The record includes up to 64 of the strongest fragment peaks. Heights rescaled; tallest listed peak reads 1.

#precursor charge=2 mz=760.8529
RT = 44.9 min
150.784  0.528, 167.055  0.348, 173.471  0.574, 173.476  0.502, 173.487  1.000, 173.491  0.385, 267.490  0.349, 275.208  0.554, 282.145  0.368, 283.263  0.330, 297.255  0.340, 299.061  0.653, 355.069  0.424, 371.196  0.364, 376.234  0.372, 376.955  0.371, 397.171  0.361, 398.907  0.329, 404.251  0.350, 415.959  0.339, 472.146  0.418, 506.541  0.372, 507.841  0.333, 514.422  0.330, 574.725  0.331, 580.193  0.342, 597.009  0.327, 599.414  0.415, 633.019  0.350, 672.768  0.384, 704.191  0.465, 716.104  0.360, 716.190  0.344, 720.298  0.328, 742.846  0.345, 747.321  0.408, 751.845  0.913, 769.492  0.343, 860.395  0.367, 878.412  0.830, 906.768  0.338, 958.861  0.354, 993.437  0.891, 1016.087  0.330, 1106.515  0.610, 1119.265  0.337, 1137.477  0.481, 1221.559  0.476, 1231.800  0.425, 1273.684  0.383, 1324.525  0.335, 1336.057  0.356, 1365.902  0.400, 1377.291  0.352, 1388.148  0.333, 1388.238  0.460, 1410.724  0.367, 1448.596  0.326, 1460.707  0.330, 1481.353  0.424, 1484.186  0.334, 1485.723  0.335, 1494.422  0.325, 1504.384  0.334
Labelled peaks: y2 +KK 275.208, y3 +E 404.251, y7 878.412, y8 +D 993.437, y9 +L 1106.515, y10 +D 1221.559, y7-H2O 860.395, b3-H2O 282.145, b4-H2O 397.171, prec-H2O++ 751.845
Best candidate: EGLDLDESEEEKK
Estimated probability: 0.99
Other candidates: none close
PTMs: none
Chemical formula: C62H101N15O29
Matched intensity: 21%
Cleavages seen: 6 of 12
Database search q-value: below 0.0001
Observed mass: 1519.691 Da
Residues the ladder does not order: E1-L3, E7-E10

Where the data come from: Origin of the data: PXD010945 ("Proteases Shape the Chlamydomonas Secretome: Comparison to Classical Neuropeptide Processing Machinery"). Sample: Chlamydomonas reinhardtii. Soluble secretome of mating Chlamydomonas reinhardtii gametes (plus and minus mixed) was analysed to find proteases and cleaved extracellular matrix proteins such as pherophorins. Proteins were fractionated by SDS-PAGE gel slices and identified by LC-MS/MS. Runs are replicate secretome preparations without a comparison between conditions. The sample: material: soluble secretome of mating gametes; extract: SDS-PAGE gel slice, tryptic digest. The proteins were cleaved with trypsin. Data were collected on Orbitrap Fusion.